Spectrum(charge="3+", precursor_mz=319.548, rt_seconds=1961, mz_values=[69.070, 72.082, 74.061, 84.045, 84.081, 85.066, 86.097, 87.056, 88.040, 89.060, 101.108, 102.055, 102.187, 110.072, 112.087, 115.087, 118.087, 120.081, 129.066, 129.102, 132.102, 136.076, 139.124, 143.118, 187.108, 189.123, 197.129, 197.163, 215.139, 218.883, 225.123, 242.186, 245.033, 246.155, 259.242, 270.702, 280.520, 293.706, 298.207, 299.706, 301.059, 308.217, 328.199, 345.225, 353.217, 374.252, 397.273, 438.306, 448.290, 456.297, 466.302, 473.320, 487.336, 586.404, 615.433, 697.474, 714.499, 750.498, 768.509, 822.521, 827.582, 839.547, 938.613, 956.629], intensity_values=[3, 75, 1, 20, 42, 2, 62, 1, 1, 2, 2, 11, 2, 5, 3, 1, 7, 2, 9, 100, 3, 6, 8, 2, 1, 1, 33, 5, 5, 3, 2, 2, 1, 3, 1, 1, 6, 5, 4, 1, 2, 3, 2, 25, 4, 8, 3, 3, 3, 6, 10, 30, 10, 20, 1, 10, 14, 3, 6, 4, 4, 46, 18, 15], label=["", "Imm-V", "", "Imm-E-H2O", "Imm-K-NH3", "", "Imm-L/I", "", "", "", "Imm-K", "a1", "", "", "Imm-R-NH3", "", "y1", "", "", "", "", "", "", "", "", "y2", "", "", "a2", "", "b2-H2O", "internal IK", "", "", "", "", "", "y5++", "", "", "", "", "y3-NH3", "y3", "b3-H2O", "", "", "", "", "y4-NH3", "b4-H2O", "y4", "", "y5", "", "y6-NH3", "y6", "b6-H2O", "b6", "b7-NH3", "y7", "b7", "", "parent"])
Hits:
1. EIKLKRAV (0.99)
Calculated mass: 955.6179 Da | Matched intensity: 63% | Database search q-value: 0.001 | Source protein: KH domain-containing RNA-binding protein QKI (QKI, Q96PU8) | Residues: 165-172 | Organism: Homo sapiens | Neutral mass: 955.622 Da | Order not shown by the fragments: none

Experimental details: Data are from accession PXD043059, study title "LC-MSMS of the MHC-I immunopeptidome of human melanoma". The sample was obtained from Homo sapiens. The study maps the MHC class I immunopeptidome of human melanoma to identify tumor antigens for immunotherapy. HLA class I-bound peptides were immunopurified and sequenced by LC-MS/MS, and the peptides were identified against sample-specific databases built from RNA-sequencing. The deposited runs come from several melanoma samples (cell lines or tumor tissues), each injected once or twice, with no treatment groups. Sample conditions: extract: MHC class I immunoprecipitated peptides. Peptides analyzed as is, no protease digest. Instrument | orbitrap.